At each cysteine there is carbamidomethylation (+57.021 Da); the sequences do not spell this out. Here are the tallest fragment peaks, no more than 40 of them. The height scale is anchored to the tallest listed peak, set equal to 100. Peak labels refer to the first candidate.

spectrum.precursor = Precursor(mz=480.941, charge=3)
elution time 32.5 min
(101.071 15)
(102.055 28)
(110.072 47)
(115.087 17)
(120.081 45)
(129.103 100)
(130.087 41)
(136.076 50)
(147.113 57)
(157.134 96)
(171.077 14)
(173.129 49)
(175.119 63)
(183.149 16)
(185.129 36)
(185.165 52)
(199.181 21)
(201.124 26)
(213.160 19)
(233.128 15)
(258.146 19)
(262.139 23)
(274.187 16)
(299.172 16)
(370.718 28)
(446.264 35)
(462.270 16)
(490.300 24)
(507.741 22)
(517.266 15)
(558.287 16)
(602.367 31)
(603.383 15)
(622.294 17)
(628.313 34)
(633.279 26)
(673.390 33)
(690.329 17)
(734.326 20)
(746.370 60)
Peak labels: 147.113 y1 | 262.139 y2 | 446.264 y4 | 673.390 y6 | 258.146 b2 | 558.287 b5 | 129.103 y1-H2O | 130.087 y1-NH3 | 102.055 immonium E
Shortlist:
1. KEKGDPLNIAIDK, secure, 99%
Formula: C63H109N17O21; Calculated monoisotopic mass: 1439.7984 Da; Intensity explained: 27%; Backbone bonds with an ion: 6 of 12; Precursor neutral mass: 1439.801 Da

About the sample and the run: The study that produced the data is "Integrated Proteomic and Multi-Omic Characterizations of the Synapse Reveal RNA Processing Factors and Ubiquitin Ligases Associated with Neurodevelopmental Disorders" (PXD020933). Species in the dataset: Homo sapiens and Mus musculus. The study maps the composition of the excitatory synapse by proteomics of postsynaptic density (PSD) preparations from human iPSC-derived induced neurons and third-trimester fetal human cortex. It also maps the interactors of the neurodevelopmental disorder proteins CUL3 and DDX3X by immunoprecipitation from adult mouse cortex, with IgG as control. Sample details: strain: hiPSC-derived induced neurons; material: induced neurons; time: 3 weeks; extract: postsynaptic density fraction. Protease: trypsin. Instrument: Q Exactive, HCD.